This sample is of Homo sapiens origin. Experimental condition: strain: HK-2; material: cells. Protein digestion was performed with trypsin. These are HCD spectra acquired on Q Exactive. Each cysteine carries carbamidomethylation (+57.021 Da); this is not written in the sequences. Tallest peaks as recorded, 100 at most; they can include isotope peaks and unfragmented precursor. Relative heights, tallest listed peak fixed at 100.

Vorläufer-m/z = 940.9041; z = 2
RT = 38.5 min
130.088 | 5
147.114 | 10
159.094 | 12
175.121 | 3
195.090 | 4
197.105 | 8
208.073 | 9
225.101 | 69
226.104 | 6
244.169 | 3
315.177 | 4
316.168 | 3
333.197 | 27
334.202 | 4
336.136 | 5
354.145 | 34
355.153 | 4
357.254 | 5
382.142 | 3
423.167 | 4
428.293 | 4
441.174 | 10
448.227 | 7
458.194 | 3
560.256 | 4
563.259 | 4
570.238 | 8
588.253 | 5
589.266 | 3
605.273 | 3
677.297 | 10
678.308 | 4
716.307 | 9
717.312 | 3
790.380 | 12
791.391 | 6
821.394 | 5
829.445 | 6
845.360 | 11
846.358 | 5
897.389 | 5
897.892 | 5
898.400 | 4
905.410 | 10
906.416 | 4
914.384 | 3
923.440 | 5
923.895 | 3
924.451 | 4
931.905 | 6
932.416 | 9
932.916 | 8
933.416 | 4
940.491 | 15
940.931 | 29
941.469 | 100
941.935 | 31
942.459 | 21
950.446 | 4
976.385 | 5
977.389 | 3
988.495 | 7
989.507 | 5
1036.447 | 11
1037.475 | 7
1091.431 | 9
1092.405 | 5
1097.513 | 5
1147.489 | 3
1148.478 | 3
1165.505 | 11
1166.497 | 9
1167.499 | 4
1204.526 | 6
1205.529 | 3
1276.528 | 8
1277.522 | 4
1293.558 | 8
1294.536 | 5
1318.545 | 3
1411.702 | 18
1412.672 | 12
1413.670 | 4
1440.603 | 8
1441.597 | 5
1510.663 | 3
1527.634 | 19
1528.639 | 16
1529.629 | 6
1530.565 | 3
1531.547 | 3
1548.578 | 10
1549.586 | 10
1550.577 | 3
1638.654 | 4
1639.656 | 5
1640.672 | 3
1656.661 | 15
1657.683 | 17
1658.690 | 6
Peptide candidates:
  SHESFQEMDLNDDWK | confident
Calculated monoisotopic mass: 1879.7683 Da | Backbone bonds with an ion: 14 of 14 | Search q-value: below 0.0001 | From protein: Peptidyl-prolyl cis-trans isomerase FKBP14 (FKBP14, Q9NWM8) | Protein positions: 140-154 | Taxon: Homo sapiens | Precursor neutral mass: 1879.794 Da | Stretches of unproven order: none
Matched peaks: 225.101 b2 | 354.145 b3 | 333.197 y2 | 1527.634 y12 | 1528.639 y12 M+1 | 1656.661 y13 | 159.094 immonium W | 790.380 y6 | 1036.447 y8 | 845.360 b7 | 1165.505 y9 | 147.114 y1 | 905.410 y7 | 1549.586 b13 M+1 | 441.174 b4 | 677.297 y5 | 1548.578 b13 | 716.307 b6 | 1091.431 b9 | 1276.528 y10-NH3 | 570.238 b5-H2O | 197.105 a2 | 1293.558 y10 | 1440.603 y11 | 448.227 y3 | 931.905 p-H2O 2+ | 1204.526 b10 | 226.104 b2 M+1 | 588.253 b5 | 976.385 b8 | 336.136 b3-H2O | 846.358 b7 M+1 | 897.892 y14 2+ M+1 | 1441.597 y11 M+1 | 130.088 y1-NH3 | 897.389 y14 2+ | 1639.656 y13-NH3 | 563.259 y4 | 906.416 y7 M+1 | 423.167 b7 2+ | 1638.654 y13-H2O | 334.202 y2 M+1 | 1277.522 y10-NH3 M+1 | 898.400 y14 2+ M+2 | 560.256 a5 | 1550.577 b13 M+2 | 1147.489 y9-H2O | 717.312 b6 M+1 | 316.168 y2-NH3 | 1205.529 b10 M+1 | 1148.478 y9-NH3 | 1530.565 b13-H2O | 977.389 b8 M+1 | 1318.545 b11 | 1640.672 y13-NH3 M+1 | 458.194 internal-DLND | 1531.547 b13-NH3